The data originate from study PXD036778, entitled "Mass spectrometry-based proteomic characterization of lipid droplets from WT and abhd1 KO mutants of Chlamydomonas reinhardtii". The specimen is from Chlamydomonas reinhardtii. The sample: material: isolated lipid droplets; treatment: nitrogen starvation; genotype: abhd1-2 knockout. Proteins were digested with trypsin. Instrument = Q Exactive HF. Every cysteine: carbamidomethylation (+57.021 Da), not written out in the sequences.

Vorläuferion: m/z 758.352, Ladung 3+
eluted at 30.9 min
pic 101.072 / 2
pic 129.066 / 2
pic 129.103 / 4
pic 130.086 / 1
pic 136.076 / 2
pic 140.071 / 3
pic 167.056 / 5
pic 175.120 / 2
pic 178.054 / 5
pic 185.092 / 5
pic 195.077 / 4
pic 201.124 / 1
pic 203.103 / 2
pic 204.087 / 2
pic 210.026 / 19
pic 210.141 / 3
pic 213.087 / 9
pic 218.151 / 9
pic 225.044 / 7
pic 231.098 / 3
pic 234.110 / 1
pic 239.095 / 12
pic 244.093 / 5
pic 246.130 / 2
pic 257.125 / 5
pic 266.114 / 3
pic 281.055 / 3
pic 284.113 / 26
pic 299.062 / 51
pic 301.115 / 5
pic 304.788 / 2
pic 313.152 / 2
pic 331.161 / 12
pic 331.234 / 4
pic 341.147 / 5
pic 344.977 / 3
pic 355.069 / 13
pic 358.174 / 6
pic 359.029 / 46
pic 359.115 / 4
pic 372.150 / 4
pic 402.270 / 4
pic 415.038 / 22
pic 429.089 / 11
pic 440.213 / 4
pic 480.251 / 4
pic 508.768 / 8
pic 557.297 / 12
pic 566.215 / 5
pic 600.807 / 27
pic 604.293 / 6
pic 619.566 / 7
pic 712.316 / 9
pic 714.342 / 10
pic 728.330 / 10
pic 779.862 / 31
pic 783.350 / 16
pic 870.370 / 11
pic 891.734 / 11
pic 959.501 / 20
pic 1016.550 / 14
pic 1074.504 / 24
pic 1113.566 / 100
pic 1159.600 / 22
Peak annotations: imm Q = 101.072, y1-H2O = 129.103, y1-NH3 = 130.086, y2-NH3 = 201.124, a2 = 203.103, b2-H2O = 213.087, y2 = 218.151, b2 = 231.098, AGQ internal = 257.125, GQD internal = 301.115, y3 = 331.234, b4-H2O = 341.147, TAGQ internal = 358.174, AGQD internal = 372.150, y4 = 402.270, y9^2 = 480.251, y10^2 = 508.768, y11^2 = 557.297, y12^2 = 600.807, y14-NH3^2 = 714.342, y15^2 = 779.862, y9 = 959.501, y11 = 1113.566
Proposed peptides: {"ETAGQDLNEDSPGPHDHAAIAK": "90%"}
PTMs: none; Elemental formula: C94H145N29O37; Calculated monoisotopic mass: 2272.0356 Da; Intensity explained: 40%; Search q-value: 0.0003; Order not fixed by the main ion series: E1-T2, A3-L7, N8-D10, P14-A18, A21-K22